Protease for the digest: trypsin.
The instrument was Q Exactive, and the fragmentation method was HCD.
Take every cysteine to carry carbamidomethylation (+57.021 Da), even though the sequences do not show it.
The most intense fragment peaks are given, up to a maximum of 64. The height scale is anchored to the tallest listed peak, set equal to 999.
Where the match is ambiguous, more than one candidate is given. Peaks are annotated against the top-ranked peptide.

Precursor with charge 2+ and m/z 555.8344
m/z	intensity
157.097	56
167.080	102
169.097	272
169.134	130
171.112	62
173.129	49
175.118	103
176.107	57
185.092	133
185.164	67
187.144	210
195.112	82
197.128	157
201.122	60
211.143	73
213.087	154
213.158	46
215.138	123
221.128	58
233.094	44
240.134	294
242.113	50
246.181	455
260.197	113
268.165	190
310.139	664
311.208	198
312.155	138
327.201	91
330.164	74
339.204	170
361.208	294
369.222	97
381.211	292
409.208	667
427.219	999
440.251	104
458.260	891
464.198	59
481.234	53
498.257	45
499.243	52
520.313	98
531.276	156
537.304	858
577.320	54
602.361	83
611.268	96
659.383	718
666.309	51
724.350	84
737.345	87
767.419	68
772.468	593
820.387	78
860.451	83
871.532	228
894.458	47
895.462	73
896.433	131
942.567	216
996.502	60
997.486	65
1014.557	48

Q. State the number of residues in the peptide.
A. 12 residues.

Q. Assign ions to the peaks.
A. 169.097 b2 | 175.118 y1 | 240.134 b3 | 268.165 internal-PAV | 311.208 a4 | 327.201 internal-VLGG | 339.204 b4 | 520.313 y11++ | 602.361 y6 | 659.383 y7 | 772.468 y8 | 871.532 y9 | 942.567 y10

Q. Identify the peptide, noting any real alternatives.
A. APAVLGGASIVR
Assignment confidence: 0.99
Runners-up: none in contention

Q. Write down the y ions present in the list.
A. y1, y6, y7, y8, y9, y10 and y11.